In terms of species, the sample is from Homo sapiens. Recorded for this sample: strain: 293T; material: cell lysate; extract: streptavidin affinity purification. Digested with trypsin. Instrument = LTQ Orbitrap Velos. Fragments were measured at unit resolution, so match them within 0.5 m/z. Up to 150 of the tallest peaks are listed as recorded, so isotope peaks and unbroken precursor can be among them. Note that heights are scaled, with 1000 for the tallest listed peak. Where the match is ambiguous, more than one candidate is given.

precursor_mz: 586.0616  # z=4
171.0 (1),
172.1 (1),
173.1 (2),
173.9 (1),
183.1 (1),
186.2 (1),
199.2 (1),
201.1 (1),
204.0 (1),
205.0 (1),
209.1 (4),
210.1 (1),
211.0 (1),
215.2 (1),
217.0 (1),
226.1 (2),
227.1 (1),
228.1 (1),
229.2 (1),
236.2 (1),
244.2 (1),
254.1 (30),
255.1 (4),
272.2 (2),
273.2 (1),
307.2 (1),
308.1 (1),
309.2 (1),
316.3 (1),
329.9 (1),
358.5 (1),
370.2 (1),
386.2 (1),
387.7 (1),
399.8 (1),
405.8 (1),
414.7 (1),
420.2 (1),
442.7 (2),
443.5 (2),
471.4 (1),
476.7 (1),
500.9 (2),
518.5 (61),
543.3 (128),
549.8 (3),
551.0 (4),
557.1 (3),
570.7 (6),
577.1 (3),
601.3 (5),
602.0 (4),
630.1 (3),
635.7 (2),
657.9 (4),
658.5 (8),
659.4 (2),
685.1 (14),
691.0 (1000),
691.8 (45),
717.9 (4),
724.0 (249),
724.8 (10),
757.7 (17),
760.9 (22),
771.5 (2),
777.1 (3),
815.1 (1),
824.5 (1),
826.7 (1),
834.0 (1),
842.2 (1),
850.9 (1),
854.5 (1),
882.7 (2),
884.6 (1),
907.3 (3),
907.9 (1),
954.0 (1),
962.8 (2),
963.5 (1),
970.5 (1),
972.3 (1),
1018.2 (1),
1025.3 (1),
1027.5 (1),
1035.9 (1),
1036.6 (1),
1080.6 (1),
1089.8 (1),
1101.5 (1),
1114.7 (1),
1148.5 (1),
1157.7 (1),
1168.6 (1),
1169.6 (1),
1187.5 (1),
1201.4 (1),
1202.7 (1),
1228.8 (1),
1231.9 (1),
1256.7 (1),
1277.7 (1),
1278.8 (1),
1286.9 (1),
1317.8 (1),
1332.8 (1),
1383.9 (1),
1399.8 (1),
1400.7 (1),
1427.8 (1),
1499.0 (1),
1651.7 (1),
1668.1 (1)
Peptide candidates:
- ATVPC[Carbamidomethyl]LAEKLTSELITH[Carbamidomethyl]IC[Carbamidomethyl]K: unlikely
- ATVPC[Carbamidomethyl]LAEK[Carbamidomethyl]LTSELITHIC[Carbamidomethyl]K: unlikely
Too few site-determining ions to place the modification firmly.
Measured neutral mass: 2340.217 Da
Ions assigned for the leading candidate: 254.1 -> b3-H2O | 543.3 -> b15 3+ or y13 3+ | 691.0 -> y17 3+ | 724.0 -> y18 3+